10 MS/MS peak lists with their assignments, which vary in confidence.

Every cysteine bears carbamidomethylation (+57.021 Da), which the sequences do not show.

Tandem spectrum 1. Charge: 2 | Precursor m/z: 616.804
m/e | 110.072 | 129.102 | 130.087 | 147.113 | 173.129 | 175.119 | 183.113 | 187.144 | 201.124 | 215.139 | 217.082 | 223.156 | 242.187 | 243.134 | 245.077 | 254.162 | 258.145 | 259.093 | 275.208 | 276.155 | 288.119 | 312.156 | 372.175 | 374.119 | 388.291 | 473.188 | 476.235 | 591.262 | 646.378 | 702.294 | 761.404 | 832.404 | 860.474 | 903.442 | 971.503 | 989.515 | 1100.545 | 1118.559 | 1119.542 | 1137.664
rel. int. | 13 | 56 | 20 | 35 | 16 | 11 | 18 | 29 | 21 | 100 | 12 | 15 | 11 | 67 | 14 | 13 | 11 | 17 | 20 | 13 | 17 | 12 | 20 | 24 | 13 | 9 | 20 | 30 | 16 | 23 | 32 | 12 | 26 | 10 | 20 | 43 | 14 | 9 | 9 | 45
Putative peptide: LSEALQN(deam)AEEK (0.99)
Calculated mass: 1231.5932 Da; Explained intensity: 34%; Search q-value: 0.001
Ions assigned: y1-H2O = 129.10 | y1-NH3 = 130.09 | y1 = 147.11 | a2 = 173.13 | b2-H2O = 183.11 | b2 = 201.12 | y2-H2O = 258.15 | y2 = 276.16 | internal-SEA = 288.12 | b3-H2O = 312.16 | y4 = 476.24 | y5 = 591.26 | y6-NH3 = 702.29 | y7 = 832.40 | y8 = 903.44

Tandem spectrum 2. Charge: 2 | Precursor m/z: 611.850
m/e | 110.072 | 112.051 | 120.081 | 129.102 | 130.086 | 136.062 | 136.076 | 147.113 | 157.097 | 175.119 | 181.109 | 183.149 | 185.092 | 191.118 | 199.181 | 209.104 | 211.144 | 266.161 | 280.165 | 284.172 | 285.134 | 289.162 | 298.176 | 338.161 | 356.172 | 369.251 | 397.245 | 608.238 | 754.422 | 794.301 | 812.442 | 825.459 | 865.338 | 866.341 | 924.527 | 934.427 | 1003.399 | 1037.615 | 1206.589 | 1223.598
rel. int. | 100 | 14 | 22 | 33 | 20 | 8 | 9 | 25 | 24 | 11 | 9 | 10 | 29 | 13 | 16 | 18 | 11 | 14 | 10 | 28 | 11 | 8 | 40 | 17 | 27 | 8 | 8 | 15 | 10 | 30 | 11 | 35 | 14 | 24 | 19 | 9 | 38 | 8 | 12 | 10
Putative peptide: SPLVANSVAVHK selected as M+1 (0.99)
Calculated mass: 1220.6877 Da; Explained intensity: 55%; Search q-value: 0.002
Ions assigned: immonium H = 110.07 | y1-H2O = 129.10 | y1-NH3 = 130.09 | y1 = 147.11 | a2 = 157.10 | internal-PL-CO = 183.15 | b2 = 185.09 | internal-PL = 211.14 | y2-H2O = 266.16 | b3-H2O = 280.17 | y2 = 284.17 | b3 = 298.18 | a4 = 369.25 | b4 = 397.25 | y7 = 754.42 | y8 = 825.46 | y9 = 924.53 | y10 = 1037.62

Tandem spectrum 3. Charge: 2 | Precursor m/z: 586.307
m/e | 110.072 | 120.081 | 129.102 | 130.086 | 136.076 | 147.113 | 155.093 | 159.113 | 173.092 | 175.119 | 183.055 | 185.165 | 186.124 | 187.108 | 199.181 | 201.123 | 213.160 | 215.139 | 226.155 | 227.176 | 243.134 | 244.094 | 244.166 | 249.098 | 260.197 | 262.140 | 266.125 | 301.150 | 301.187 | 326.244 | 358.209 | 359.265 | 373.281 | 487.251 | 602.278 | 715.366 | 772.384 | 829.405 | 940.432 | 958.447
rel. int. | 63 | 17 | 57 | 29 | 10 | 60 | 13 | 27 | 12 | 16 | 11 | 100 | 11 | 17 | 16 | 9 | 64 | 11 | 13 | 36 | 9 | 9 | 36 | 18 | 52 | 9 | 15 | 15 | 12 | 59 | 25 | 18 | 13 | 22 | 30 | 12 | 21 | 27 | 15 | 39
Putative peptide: VLENIDEGGPK selected as M+1 (0.99)
Calculated mass: 1169.5928 Da; Explained intensity: 54%; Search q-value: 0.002
Ions assigned: y1-H2O = 129.10 | y1-NH3 = 130.09 | y1 = 147.11 | a2 = 185.17 | b2 = 213.16 | internal-LE-CO = 215.14 | y2-H2O = 226.16 | internal-LE = 243.13 | internal-EN = 244.09 | y2 = 244.17 | y3 = 301.19 | y4 = 358.21 | y5 = 487.25 | y6 = 602.28 | y7 = 715.37 | y8 = 829.41 | y9-H2O = 940.43 | y9 = 958.45

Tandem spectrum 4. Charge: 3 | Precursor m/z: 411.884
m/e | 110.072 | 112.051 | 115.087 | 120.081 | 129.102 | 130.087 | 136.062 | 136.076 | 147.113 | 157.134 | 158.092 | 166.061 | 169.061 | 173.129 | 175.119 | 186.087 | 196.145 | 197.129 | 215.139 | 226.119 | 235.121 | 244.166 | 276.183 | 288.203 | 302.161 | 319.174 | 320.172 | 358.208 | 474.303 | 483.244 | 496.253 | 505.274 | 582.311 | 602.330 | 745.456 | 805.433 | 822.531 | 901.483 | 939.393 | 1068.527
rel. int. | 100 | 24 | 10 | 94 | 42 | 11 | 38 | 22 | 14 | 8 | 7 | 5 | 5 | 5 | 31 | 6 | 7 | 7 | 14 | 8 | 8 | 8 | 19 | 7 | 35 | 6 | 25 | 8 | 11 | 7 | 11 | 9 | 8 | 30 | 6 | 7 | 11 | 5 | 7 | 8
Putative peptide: FGQGNKPFGGPK (0.99)
Calculated mass: 1232.6302 Da; Explained intensity: 32%; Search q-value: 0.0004
Ions assigned: immonium F = 120.08 | y1-H2O = 129.10 | y1-NH3 = 130.09 | y1 = 147.11 | y2 = 244.17 | y4 = 358.21 | y5 = 505.27 | y6 = 602.33 | y9 = 901.48

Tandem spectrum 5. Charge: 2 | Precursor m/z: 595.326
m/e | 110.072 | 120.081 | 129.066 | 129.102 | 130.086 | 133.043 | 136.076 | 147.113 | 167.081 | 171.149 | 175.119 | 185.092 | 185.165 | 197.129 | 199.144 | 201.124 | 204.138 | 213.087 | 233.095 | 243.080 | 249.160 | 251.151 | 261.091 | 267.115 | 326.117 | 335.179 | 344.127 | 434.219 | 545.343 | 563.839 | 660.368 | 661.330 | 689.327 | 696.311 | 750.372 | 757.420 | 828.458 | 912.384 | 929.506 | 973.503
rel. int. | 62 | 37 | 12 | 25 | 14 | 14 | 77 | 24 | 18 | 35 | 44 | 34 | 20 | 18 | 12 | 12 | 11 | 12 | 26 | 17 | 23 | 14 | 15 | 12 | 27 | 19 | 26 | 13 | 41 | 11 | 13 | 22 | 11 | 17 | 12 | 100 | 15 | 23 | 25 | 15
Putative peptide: VVQIEMETIK (0.55); else anything else (0.45)
Ions assigned: y1-H2O = 129.10 | y1-NH3 = 130.09 | y1 = 147.11 | a2 = 171.15 | b2 = 199.14 | y6 = 750.37 | y8-H2O = 973.50

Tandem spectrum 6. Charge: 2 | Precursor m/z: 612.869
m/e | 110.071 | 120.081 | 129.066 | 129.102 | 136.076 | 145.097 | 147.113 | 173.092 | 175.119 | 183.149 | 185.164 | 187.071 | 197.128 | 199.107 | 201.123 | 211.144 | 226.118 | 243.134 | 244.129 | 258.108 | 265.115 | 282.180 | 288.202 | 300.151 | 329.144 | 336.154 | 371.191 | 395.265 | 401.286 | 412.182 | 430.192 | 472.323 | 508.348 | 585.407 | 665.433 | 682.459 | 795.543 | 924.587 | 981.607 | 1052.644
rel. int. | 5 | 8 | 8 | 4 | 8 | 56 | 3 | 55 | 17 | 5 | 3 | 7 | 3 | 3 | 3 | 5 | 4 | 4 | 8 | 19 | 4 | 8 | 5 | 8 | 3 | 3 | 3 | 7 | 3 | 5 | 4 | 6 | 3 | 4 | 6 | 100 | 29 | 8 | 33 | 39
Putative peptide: TAAGELPLALLR (0.99)
Calculated mass: 1223.7238 Da; Explained intensity: 89%; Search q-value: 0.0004
Ions assigned: internal-AG = 129.07 | a2 = 145.10 | b2 = 173.09 | y1 = 175.12 | internal-LP-CO = 183.15 | internal-GE = 187.07 | internal-LP = 211.14 | b3-H2O = 226.12 | internal-EL = 243.13 | b3 = 244.13 | internal-AGE = 258.11 | internal-PLA = 282.18 | y2 = 288.20 | internal-AAGE = 329.14 | internal-AGEL = 371.19 | internal-LPLA = 395.27 | y3 = 401.29 | b5-H2O = 412.18 | b5 = 430.19 | y4 = 472.32 | internal-PLALL = 508.35 | y5 = 585.41 | y6-NH3 = 665.43 | y6 = 682.46 | y7 = 795.54 | y8 = 924.59 | y9 = 981.61 | y10 = 1052.64

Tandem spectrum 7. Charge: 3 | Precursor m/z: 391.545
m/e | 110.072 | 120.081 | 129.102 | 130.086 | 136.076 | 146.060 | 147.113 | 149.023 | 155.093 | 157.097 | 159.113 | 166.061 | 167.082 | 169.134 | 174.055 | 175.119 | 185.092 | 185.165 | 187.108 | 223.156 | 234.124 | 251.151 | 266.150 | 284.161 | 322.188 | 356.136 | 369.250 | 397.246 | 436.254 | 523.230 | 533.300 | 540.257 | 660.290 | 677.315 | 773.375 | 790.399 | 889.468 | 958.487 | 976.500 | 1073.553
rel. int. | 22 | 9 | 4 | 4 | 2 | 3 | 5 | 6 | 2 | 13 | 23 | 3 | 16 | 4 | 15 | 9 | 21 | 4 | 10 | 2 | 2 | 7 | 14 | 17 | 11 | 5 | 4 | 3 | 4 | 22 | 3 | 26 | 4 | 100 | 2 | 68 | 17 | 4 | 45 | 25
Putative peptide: VPSVIHW(diox)FR (0.90)
Calculated mass: 1171.6138 Da; Explained intensity: 89%; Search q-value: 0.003
Ions assigned: immonium H = 110.07 | immonium F = 120.08 | internal-PS-CO = 157.10 | internal-SV-CO = 159.11 | internal-PS-H2O = 167.08 | a2 = 169.13 | y1 = 175.12 | internal-PS = 185.09 | internal-SV = 187.11 | internal-IH-CO = 223.16 | internal-IH = 251.15 | b3-H2O = 266.15 | b3 = 284.16 | y2 = 322.19 | internal-HW(diox) = 356.14 | internal-PSVI = 397.25 | y3-NH3 = 523.23 | y3 = 540.26 | y4-NH3 = 660.29 | y4 = 677.32 | y5-NH3 = 773.38 | y5 = 790.40 | y6 = 889.47 | y7-H2O = 958.49 | y7 = 976.50 | y8 = 1073.55

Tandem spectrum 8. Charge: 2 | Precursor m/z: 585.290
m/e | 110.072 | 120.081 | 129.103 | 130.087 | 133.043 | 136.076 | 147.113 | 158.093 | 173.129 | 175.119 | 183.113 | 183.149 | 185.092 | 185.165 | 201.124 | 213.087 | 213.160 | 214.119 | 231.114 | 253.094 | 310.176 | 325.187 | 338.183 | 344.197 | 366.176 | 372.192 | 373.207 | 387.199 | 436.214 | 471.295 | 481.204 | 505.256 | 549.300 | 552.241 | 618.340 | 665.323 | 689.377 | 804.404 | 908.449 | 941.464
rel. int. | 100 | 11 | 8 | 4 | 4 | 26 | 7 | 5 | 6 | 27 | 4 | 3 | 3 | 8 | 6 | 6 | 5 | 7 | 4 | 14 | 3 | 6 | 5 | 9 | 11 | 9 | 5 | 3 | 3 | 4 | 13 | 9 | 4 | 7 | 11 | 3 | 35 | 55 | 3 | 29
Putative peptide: (fo)-SLHDALCAVR (0.85); else anything else (0.15)
Calculated mass: 1168.5659 Da; Explained intensity: 69%; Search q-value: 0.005
Ions assigned: immonium H = 110.07 | immonium C(cam) = 133.04 | y1-NH3 = 158.09 | y1 = 175.12 | a2 = 201.12 | internal-HD = 253.09 | a3 = 338.18 | b3 = 366.18 | b4 = 481.20 | y4 = 505.26 | b5 = 552.24 | y5 = 618.34 | b6 = 665.32 | y6 = 689.38 | y7 = 804.40 | y8 = 941.46

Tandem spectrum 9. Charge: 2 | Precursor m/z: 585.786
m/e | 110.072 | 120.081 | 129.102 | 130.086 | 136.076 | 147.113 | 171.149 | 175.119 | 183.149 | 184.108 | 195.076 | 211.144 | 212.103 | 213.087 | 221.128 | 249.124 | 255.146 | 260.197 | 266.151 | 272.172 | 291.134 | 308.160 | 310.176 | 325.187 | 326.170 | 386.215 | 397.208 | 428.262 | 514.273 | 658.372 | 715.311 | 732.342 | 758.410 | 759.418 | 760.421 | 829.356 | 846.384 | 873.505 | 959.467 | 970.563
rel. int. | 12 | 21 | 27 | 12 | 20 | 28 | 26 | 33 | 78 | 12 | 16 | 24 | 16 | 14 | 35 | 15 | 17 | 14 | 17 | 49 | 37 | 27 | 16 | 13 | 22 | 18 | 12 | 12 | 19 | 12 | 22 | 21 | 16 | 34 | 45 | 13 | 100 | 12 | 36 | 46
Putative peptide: NPLNW(diox)QNPR (0.90)
Calculated mass: 1169.5578 Da; Explained intensity: 52%; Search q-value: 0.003; From protein: Signal peptidase complex subunit 1 (LOC118281859, A0A2H1V8V7); Location: 72-80
Ions assigned: y1 = 175.12 | internal-PL-CO = 183.15 | a2 = 184.11 | b2-NH3 = 195.08 | internal-PL = 211.14 | b2 = 212.10 | y4-NH3++ = 249.12 | y2-NH3 = 255.15 | y2 = 272.17 | b3-NH3 = 308.16 | b3 = 325.19 | y3 = 386.22 | y4 = 514.27 | y5-NH3 = 715.31 | y5 = 732.34 | y6-NH3 = 829.36 | y6 = 846.38 | y7 = 959.47

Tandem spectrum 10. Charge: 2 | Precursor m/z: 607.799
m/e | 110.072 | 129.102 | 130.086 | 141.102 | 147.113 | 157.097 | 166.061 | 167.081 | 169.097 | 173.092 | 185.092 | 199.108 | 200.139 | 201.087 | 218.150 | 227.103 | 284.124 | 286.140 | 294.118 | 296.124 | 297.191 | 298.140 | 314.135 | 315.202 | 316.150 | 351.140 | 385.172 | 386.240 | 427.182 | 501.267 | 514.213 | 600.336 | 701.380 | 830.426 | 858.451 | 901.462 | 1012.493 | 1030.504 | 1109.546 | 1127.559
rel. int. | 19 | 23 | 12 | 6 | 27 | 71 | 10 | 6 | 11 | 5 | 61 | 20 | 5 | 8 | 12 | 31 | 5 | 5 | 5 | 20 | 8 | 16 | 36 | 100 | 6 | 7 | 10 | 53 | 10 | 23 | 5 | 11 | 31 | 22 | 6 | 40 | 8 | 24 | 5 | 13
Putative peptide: SPEAETVDAPAK (0.99)
Calculated mass: 1213.5826 Da; Explained intensity: 94%; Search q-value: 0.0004
Ions assigned: y1-H2O = 129.10 | y1-NH3 = 130.09 | internal-AP-CO = 141.10 | y1 = 147.11 | a2 = 157.10 | b2-H2O = 167.08 | internal-AP = 169.10 | internal-EA-CO = 173.09 | b2 = 185.09 | internal-PE-CO = 199.11 | y2-H2O = 200.14 | internal-EA = 201.09 | y2 = 218.15 | internal-PE = 227.10 | internal-DAP = 284.12 | a3 = 286.14 | b3-H2O = 296.12 | y3-H2O = 297.19 | internal-PEA = 298.14 | b3 = 314.14 | y3 = 315.20 | internal-TVD = 316.15 | b4 = 385.17 | y4 = 386.24 | internal-PEAE = 427.18 | y5 = 501.27 | b5 = 514.21 | y6 = 600.34 | y7 = 701.38 | y8 = 830.43 | y9 = 901.46 | y10-H2O = 1012.49 | y10 = 1030.50 | y11-H2O = 1109.55 | y11 = 1127.56

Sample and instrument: The study's record names Spodoptera frugiperda and Trichoplusia ni. The proteins had been digested by trypsin. Fragments with a clear isotope pattern were recalculated as singly charged ions.